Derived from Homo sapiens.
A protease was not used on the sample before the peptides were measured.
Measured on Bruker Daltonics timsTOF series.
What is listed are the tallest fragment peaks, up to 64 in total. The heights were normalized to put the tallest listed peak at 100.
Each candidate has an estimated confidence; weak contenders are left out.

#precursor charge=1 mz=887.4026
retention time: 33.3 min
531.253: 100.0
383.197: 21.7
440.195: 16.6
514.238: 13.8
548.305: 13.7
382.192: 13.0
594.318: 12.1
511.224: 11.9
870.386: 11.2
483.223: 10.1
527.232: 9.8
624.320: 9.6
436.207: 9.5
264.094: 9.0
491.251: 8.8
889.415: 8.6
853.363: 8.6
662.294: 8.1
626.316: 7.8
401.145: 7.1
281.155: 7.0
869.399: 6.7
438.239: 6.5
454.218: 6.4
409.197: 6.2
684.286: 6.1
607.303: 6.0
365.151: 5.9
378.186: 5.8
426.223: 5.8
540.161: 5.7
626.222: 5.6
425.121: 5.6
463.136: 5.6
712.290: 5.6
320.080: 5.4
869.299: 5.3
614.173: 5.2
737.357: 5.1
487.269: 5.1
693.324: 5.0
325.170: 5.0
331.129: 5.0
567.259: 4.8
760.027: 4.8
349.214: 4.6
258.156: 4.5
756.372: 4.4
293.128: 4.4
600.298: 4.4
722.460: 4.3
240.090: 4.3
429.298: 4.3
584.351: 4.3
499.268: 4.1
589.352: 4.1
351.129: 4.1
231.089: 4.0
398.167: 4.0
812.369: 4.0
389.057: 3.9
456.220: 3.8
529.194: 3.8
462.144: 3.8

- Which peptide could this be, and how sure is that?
  GPAMPGINM
Confidence: firm

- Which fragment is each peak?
  m/z 531.253: y5
m/z 514.238: y5-NH3
m/z 511.224: b6
m/z 870.386: precursor-NH3
m/z 624.320: b7
m/z 436.207: b5-H2O
m/z 264.094: y2
m/z 662.294: y6
m/z 869.399: precursor-H2O
m/z 454.218: b5

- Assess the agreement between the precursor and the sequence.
  The theoretical value, m/z 887.4114, yields a relative error of -9.9 ppm.

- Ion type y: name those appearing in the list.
  y2, y5 and y6.

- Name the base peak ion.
  The peak at m/z 531.253 comes from y5, that is, the last 5 residues (PGINM), charge 1+.

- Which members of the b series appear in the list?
  b5, b6 and b7.